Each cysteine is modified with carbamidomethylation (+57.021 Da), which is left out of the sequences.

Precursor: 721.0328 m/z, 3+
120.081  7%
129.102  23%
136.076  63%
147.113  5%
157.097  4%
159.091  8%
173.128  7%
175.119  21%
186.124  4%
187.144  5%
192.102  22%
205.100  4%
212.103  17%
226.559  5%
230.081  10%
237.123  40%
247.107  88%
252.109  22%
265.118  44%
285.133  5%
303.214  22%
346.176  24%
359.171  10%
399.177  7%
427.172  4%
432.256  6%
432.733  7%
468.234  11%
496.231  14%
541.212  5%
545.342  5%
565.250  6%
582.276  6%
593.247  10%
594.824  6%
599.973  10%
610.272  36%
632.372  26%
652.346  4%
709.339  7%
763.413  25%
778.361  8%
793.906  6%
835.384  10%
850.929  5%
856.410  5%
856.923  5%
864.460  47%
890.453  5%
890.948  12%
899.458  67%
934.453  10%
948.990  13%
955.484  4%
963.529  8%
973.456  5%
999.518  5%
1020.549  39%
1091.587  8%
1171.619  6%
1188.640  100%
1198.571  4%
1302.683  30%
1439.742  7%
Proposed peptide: YTVPNFHNPAGVTMSLEKR (very high, 99%)
Chemical formula: C96H149N27O28S; Mass error: -0.9 ppm; Matched intensity: 85%; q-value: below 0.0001; Protein: Transcriptional regulator with HTH domain and aminotransferase domain (Ferpe_0343, H9UAE1); Precursor neutral mass: 2160.077 Da; Order taken from the database: none
Interpreted peaks:
120.081  7% <imm(F)>
129.102  23% <internal-GV-CO>
136.076  63% <imm(Y)>
147.113  5% <?>
157.097  4% <internal-GV>
159.091  8% <?>
173.128  7% <?>
175.119  21% <y1>
186.124  4% <?>
187.144  5% <?>
192.102  22% <?>
205.100  4% <?>
212.103  17% <internal-PN>
226.559  5% <?>
230.081  10% <?>
237.123  40% <a2>
247.107  88% <b2-H2O>
252.109  22% <internal-HN>
265.118  44% <b2>
285.133  5% <internal-FH>
303.214  22% <y2>
346.176  24% <b3-H2O>
359.171  10% <internal-PNF>
399.177  7% <internal-NFH>
427.172  4% <?>
432.256  6% <y3>
432.733  7% <y7++>
468.234  11% <?>
496.231  14% <internal-PNFH>
541.212  5% <?>
545.342  5% <y4>
565.250  6% <?>
582.276  6% <?>
593.247  10% <?>
594.824  6% <y11++>
599.973  10% <y16+++>
610.272  36% <internal-PNFHN>
632.372  26% <y5>
652.346  4% <?>
709.339  7% <?>
763.413  25% <y6>
778.361  8% <?>
793.906  6% <y14++>
835.384  10% <?>
850.929  5% <y15++>
856.410  5% <b16-H2O++>
856.923  5% <?>
864.460  47% <y7>
890.453  5% <y16-H2O++>
890.948  12% <y16-NH3++>
899.458  67% <y16++>
934.453  10% <?>
948.990  13% <y17++>
955.484  4% <?>
963.529  8% <y8>
973.456  5% <b8>
999.518  5% <y18++>
1020.549  39% <y9>
1091.587  8% <y10>
1171.619  6% <y11-NH3>
1188.640  100% <y11>
1198.571  4% <b11>
1302.683  30% <y12>
1439.742  7% <y13>

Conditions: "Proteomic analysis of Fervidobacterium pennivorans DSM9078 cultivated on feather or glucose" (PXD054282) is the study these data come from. Sample source (organism): Fervidobacterium pennivorans DSM 9078. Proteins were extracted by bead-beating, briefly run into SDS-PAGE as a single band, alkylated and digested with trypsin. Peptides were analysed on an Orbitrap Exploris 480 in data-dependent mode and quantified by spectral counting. Enzymatic digestion was performed using trypsin. Mass spectrometer: Orbitrap Exploris 480.